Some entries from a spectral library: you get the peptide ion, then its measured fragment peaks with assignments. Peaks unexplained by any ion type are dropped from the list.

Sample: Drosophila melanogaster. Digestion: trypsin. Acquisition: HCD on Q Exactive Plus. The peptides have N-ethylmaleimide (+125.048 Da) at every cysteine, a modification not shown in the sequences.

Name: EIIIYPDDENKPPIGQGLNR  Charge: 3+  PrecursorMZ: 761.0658
175.119 (7) (y1)
199.181 (9) (int. II-CO)
215.139 (33) (a2)
225.124 (6) (b2-H2O)
227.176 (9) (int. II)
243.134 (36) (b2)
338.207 (13) (b3-H2O)
356.218 (31) (b3)
451.292 (11) (b4-H2O)
457.157 (6) (int. PDDE)
469.303 (9) (b4)
476.272 (7) (y9 2+)
644.346 (8) (y6)
699.295 (14) (int. PDDENK)
719.377 (9) (y13 2+)
776.888 (6) (y14 2+)
816.904 (7) (y15-NH3 2+)
825.416 (100) (y15 2+)
854.486 (7) (y8)
898.437 (6) (y16-NH3 2+)
906.947 (61) (y16 2+)
951.537 (60) (y9)
963.489 (23) (y17 2+)
1020.032 (13) (y18 2+)
1045.530 (20) (b19-NH3 2+)
Confidence: 99%

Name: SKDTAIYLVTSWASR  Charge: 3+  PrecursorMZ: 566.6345
136.076 (67) (imm. Y)
159.092 (19) (imm. W)
175.119 (20) (y1)
201.123 (21) (int. VT)
333.189 (19) (y3)
519.268 (34) (y4)
606.300 (59) (y5)
616.331 (32) (b6)
707.348 (100) (y6)
718.869 (30) (b13 2+)
779.394 (52) (b7)
806.414 (38) (y7)
892.477 (34) (b8)
919.500 (15) (y8)
Confidence: 99%